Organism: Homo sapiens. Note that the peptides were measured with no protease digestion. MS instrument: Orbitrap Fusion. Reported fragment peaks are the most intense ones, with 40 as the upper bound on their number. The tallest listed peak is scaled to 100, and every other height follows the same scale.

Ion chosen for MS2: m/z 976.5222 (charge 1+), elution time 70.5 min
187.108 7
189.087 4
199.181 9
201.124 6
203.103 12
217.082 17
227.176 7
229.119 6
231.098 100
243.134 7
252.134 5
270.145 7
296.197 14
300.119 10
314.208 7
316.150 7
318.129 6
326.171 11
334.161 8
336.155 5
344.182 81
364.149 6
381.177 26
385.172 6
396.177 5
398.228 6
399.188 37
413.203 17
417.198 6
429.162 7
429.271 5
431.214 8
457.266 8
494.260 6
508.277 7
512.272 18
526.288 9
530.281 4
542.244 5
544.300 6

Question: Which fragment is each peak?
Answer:
- 187.11: internal SV
- 189.09: internal SE-CO
- 199.18: internal LI-CO
- 201.12: internal IS
- 203.10: a2+
- 217.08: internal SE
- 227.18: internal LI
- 229.12: y2-H2O+
- 231.10: b2+
- 243.13: internal EL
- 296.20: internal LIS-H2O
- 314.21: internal LIS
- 316.15: y3-H2O+
- 334.16: y3+
- 344.18: b3+
- 429.27: a4+
- 457.27: b4+
- 526.29: b5-H2O+
- 544.30: b5+

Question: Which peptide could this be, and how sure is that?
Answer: {"TELISVSEV": "firm, 99%"}

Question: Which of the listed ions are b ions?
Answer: b2, b3, b4 and b5.